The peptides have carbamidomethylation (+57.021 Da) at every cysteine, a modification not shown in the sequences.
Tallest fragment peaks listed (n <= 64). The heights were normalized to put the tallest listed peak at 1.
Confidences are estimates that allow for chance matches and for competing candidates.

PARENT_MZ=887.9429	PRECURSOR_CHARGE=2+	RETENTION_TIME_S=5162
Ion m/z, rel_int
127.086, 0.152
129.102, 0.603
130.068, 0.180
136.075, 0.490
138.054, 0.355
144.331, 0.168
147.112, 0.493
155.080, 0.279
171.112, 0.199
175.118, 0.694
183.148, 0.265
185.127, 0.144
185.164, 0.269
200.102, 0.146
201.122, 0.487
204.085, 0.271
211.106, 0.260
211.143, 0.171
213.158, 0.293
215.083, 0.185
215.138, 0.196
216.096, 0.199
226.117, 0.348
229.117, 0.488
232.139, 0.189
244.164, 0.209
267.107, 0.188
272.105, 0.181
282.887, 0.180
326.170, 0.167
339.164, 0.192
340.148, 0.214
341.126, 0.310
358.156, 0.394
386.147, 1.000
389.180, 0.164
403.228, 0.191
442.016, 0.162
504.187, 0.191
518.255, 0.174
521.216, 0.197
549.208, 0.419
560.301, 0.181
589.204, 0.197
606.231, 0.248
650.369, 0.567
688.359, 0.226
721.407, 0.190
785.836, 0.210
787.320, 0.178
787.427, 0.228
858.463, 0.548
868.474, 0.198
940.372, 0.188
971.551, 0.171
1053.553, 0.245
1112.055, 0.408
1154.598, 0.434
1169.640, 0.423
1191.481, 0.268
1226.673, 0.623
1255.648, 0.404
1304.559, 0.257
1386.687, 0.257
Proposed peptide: GPAYMTTGQFAPHALGR
Confidence: fairly high
Modified residues: none
Formula: C79H119N23O22S
Monoisotopic mass: 1773.8621 Da
Precursor mass error: +5.2 ppm
Share of listed intensity explained: 25%
Bond coverage: 11 of 16
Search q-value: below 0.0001
Residues the ladder does not order: G1-P2, G8-Q9, P12-L15
What each peak is: a2 at 127.09 | Imm-Y at 136.08 | b2 at 155.08 | y1 at 175.12 | b3 at 226.12 | y2 at 232.14 | b4 at 389.18 | y6 at 650.37 | y7 at 721.41 | y8 at 868.47 | y10 at 1053.55 | y11 at 1154.60 | y12 at 1255.65 | y13 at 1386.69

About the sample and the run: The specimen is from Sparus aurata. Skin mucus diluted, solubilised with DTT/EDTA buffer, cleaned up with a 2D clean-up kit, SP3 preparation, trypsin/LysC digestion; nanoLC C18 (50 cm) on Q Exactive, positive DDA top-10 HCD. Sample conditions: material: skin mucus; treatment: hypoxia. Proteins were digested with trypsin. These spectra were measured on Q Exactive.